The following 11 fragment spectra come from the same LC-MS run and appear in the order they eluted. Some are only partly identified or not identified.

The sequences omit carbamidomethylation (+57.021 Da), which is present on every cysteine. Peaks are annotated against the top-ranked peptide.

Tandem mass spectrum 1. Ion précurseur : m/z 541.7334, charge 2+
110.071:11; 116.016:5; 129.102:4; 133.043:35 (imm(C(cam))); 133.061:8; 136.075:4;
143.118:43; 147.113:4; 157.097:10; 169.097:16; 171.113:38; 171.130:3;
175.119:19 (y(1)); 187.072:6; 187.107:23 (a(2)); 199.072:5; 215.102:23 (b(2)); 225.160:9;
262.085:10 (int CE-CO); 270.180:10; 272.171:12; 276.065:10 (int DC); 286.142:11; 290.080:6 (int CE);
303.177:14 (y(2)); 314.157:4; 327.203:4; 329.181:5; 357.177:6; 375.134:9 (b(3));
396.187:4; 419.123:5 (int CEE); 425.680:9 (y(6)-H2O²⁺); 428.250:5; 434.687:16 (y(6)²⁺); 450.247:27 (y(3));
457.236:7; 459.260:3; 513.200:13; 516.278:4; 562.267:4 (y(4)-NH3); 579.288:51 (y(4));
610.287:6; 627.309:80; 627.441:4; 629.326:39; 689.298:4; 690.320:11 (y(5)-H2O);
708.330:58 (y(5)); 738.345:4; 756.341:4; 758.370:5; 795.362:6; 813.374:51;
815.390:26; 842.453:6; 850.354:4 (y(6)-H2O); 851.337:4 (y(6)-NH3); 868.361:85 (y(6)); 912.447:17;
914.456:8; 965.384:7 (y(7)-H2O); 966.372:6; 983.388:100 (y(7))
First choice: VDCEEFQR (99%)
Theoretical neutral mass: 1081.4499 Da | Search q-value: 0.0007 | Peptide ends: one end was not made by the enzyme

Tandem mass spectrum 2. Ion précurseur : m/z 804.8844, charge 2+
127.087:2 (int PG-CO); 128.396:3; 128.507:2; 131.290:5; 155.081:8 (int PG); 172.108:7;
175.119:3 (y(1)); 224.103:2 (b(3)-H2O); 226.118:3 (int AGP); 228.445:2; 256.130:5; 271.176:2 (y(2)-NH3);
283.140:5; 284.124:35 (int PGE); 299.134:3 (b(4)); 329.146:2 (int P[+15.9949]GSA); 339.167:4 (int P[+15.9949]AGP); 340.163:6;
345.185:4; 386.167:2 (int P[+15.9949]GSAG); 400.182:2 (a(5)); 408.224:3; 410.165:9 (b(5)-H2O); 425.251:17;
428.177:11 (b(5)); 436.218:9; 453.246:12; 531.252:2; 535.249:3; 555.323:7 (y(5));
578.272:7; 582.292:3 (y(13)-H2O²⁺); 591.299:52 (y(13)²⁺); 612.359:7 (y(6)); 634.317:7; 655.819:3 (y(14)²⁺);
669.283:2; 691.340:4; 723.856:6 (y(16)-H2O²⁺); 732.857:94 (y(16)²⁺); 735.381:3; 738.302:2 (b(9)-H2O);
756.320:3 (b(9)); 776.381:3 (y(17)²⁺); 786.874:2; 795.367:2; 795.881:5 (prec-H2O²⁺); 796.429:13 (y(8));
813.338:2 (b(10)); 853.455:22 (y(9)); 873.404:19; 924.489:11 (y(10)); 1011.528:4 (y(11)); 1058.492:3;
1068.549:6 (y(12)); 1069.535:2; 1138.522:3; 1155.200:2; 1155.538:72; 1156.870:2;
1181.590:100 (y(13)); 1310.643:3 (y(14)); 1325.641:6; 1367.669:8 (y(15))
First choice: GSPGEP[+15.9949]GSAGP[+15.9949]AGPP[+15.9949]GLR (65%) / GSPGEP[+15.9949]GSAGP[+15.9949]AGP[+15.9949]PGLR (10%) / none of these (25%)

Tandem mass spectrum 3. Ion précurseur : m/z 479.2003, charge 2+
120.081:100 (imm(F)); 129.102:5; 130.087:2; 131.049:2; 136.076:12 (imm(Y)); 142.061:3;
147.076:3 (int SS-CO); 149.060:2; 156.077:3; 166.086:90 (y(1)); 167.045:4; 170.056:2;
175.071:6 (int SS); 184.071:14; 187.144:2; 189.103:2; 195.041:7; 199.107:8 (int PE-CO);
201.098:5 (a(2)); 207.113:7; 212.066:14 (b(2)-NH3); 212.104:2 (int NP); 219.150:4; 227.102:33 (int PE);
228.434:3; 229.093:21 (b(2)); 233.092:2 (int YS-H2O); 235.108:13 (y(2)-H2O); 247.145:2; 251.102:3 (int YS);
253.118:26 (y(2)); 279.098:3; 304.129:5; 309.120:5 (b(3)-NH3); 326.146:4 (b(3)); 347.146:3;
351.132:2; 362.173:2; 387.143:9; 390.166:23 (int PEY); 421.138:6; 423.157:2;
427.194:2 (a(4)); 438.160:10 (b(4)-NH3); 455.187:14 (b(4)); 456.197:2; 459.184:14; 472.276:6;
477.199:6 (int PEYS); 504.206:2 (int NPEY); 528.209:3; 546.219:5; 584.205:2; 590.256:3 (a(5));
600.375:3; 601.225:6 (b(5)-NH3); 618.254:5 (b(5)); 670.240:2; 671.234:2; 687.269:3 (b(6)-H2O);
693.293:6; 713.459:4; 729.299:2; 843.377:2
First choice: NNPEYSSF (99%)
Theoretical neutral mass: 956.3876 Da | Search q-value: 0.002 | Peptide ends: one end was not made by the enzyme

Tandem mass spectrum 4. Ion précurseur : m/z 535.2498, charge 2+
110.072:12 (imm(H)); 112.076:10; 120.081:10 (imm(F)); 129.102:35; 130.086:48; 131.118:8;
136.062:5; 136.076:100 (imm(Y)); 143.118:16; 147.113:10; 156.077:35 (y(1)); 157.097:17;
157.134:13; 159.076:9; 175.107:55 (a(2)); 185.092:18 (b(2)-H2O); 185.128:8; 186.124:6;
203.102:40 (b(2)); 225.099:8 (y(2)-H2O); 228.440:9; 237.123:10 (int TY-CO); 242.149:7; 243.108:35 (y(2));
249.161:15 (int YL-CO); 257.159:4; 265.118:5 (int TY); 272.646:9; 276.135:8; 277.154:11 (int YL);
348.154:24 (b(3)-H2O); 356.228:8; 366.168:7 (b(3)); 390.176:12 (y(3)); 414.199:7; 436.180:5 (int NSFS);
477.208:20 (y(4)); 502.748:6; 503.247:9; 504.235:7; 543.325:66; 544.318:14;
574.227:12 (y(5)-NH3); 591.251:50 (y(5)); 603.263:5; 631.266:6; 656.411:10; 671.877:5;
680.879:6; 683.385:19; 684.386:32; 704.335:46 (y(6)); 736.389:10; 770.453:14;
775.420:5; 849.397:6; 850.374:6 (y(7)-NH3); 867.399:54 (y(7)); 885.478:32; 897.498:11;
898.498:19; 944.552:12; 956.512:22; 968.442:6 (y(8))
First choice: TTYLNSFSH (99%)
Theoretical neutral mass: 1068.4876 Da | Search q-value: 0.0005 | Peptide ends: one end was not made by the enzyme

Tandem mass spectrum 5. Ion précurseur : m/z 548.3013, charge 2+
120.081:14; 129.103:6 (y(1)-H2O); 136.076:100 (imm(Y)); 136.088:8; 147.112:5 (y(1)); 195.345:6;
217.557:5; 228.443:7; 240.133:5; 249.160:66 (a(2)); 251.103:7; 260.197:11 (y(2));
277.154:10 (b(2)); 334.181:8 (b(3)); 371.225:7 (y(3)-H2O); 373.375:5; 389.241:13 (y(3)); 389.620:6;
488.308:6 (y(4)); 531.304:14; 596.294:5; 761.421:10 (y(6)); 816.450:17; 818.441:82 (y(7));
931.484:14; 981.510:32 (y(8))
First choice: LYGCIVELK picked at isotope +1 (99%)
Theoretical neutral mass: 1093.5842 Da | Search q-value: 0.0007

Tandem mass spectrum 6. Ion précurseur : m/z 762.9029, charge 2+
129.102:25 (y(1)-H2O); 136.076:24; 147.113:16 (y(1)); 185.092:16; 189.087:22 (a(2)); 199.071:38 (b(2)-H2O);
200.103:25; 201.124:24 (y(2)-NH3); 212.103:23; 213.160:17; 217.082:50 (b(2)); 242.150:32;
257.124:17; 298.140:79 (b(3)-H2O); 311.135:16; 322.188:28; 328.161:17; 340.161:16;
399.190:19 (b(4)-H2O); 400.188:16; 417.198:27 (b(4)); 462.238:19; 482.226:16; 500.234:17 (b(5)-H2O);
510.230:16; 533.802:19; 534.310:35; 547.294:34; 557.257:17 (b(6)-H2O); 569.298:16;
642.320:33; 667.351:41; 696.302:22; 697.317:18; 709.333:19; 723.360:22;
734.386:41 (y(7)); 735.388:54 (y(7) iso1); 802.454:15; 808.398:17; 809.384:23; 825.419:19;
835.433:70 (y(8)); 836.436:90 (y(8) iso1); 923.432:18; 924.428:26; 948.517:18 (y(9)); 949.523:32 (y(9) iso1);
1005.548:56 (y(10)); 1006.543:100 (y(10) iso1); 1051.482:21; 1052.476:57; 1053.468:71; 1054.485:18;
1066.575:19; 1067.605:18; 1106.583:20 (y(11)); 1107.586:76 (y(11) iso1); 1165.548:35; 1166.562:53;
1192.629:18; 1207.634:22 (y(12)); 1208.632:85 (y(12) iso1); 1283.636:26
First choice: DTVTTGLTGTMNLAK picked at isotope +2 (90%)
Theoretical neutral mass: 1521.7709 Da | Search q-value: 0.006

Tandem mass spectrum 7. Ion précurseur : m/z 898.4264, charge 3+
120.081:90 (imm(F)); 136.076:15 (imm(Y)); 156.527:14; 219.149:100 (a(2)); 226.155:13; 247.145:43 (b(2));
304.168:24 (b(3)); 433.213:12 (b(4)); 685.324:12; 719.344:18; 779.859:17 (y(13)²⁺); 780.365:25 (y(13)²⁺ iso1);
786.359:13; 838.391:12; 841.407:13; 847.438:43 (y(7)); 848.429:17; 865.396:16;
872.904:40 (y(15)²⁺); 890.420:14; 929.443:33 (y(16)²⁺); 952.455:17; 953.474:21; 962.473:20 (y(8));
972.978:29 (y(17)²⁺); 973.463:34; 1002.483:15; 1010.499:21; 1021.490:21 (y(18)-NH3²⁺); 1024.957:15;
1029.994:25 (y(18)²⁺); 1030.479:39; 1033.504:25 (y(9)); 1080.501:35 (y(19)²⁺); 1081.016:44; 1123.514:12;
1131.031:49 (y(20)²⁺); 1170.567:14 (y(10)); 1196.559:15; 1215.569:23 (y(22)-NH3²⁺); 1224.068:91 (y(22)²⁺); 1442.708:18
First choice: VFGETTNSLSVAW[+15.9949]DHADGPVQQYR (70%) / none of these (30%)

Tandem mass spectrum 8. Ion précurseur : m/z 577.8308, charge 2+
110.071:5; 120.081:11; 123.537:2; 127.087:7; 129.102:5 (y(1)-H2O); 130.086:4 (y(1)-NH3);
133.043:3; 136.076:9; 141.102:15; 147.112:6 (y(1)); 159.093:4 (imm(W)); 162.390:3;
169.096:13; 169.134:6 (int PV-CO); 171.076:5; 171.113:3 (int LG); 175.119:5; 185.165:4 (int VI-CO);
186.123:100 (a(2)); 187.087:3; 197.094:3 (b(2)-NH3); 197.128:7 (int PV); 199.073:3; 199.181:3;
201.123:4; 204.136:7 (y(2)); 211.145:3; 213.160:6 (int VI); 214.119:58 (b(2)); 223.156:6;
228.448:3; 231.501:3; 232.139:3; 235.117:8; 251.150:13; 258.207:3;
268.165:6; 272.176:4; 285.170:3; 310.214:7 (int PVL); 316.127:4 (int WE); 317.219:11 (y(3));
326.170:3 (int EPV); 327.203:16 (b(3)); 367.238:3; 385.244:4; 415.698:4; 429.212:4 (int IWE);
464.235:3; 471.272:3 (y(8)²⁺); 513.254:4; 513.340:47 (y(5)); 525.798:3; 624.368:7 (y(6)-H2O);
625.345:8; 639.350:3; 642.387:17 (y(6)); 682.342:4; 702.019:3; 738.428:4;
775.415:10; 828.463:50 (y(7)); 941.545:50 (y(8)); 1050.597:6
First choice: NVIWEPVLGK (99%)
Theoretical neutral mass: 1153.6495 Da | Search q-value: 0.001 | Peptide ends: one end was not made by the enzyme

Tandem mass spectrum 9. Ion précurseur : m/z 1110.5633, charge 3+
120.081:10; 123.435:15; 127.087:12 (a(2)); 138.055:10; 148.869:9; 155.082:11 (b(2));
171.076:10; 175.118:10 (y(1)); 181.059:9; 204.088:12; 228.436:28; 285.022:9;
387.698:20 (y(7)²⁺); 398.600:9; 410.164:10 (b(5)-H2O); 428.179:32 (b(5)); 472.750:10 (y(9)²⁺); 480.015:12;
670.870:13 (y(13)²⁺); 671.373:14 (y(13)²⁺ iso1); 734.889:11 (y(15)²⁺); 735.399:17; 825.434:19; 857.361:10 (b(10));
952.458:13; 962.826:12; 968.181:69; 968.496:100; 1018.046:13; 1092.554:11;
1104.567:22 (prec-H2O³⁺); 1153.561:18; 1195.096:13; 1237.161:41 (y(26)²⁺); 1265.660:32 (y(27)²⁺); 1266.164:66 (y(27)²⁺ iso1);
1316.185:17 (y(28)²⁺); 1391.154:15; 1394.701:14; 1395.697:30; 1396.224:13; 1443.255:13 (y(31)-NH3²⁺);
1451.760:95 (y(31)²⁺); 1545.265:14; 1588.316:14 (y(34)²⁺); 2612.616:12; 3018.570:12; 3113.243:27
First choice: GPSGEP[+15.9949]GTTGPP[+15.9949]GTAGPQGLLGAP[+15.9949]GILGLP[+15.9949]GSRGER (35%) / none of these (65%)

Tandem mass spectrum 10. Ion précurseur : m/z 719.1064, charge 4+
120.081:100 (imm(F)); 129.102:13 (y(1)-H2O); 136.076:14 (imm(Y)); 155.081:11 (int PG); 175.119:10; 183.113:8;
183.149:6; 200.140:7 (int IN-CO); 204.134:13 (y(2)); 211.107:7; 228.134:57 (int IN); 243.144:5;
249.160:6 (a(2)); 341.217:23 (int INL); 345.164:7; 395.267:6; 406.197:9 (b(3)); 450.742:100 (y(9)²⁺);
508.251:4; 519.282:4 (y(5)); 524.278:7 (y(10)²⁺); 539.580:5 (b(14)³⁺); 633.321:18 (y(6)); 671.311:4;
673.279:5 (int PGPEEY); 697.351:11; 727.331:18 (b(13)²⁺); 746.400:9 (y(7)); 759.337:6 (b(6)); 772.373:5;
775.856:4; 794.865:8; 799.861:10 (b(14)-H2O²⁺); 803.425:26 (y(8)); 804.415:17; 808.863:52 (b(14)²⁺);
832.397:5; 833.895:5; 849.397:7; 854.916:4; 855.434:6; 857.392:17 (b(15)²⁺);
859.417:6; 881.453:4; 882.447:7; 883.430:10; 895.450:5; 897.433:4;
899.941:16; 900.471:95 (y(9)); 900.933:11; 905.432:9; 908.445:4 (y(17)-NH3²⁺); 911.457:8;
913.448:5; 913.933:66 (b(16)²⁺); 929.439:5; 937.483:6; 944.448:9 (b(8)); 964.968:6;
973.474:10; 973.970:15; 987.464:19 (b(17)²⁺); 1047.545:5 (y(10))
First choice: LYEDHTGKPGPEEYPLFPGINLSDGK (99%)
Theoretical neutral mass: 2872.3919 Da | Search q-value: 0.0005 | Peptide ends: one end was not made by the enzyme

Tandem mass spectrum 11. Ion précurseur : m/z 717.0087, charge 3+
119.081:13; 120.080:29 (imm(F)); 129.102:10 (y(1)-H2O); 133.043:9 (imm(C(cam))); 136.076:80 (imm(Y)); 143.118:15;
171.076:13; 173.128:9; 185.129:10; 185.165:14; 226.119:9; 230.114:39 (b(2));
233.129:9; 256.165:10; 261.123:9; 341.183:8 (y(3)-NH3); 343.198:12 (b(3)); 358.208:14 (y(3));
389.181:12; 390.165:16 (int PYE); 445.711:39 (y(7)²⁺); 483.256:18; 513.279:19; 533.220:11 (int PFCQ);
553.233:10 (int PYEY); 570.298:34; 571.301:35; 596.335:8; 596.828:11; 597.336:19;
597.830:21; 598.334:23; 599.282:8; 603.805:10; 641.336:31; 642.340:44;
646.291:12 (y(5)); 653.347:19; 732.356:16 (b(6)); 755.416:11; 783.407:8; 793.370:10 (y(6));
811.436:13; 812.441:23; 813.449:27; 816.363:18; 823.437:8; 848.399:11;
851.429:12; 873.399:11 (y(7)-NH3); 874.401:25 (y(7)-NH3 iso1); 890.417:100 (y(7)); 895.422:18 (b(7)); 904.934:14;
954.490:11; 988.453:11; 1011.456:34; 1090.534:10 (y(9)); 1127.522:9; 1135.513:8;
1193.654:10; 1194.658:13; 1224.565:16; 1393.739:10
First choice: TQLPYEYYSLPFCQPNK picked at isotope +1 (99%)
Theoretical neutral mass: 2147.0034 Da | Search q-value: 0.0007

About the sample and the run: The specimen is from Rattus norvegicus. Conditions of this sample: material: decellularized polycaprolactone fiber reinforced biotube. Cleaved with trypsin. For these measurements the instrument was Orbitrap Fusion and fragmentation was done by HCD.